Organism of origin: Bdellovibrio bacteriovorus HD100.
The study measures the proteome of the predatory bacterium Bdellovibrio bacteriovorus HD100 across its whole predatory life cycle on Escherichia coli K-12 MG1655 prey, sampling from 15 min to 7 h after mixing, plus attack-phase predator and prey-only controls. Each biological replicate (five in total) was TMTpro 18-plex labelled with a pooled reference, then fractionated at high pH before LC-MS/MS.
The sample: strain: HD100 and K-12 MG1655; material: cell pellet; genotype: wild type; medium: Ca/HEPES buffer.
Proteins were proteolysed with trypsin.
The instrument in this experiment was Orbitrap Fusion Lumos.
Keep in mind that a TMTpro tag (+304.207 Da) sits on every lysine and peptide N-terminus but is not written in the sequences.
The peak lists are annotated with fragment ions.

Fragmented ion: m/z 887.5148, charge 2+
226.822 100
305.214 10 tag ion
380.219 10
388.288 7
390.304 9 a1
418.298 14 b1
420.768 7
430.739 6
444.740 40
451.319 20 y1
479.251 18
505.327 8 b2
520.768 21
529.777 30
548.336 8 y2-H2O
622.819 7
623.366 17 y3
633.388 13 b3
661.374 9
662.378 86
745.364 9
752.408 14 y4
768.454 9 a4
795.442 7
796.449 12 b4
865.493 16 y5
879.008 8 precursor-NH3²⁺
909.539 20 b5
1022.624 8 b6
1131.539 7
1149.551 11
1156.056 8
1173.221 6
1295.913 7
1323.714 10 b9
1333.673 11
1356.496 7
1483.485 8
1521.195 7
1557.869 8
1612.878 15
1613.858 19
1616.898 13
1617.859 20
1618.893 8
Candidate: LSQYILEGDK (99%)
Modified residues: only the fixed ones
Precursor mass error: -1.1 ppm
Matched intensity: 28%
Backbone bonds with an ion: 8 of 9
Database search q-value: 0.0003
Species: Bdellovibrio bacteriovorus
Observed mass: 1773.015 Da